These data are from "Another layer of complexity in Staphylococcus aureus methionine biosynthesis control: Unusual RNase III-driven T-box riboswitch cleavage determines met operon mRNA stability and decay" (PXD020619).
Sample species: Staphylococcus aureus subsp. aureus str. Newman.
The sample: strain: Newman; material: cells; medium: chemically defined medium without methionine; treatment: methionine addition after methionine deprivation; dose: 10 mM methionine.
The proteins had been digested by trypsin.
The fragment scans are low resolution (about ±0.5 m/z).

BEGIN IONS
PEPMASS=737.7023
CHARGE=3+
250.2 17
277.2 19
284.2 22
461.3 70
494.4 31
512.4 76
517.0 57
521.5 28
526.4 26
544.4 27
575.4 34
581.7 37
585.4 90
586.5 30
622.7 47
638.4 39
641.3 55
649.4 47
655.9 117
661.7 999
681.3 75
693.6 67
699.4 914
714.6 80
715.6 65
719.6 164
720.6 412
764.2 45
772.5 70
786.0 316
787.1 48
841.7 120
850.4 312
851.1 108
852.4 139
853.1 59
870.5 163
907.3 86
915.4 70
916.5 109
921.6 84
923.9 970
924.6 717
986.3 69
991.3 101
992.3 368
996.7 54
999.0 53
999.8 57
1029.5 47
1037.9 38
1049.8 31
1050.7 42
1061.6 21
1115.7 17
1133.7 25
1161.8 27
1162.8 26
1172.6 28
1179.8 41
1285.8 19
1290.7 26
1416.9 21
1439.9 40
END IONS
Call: DIK(+8)FEMPYEEAK(+8)EWMLK(+8)
Est. probability: 99%
Formula: C83[13C]18H151N15[15N]6O29S2; Monoisotopic mass: 2210.0854 Da; Protein match: Oligopeptidase F (NWMN_0870, A0A0H3KBV6); Protein positions: 314-330; Organism: Staphylococcus aureus; Neutral mass: 2210.085 Da
Peaks accounted for: 661.7 y15+++ | 923.9 y14++ | 699.4 y16+++ | 720.6 y11++ | 992.3 y15++ | 786.0 y12++ | 850.4 y13++ | 852.4 b7-NH3 | 841.7 y13-H2O++ | 655.9 y15-H2O+++ | 585.4 y4 | 907.3 b14++ | 921.6 y7 | 714.6 y5 | 512.4 b4 | 772.5 b6 | 461.3 y7++ | 641.3 b5 | 1050.7 y8 | 1179.8 y9 | 1439.9 y11 | 494.4 b4-H2O | 586.5 y4 13C | 1290.7 b10 | 250.2 y2-H2O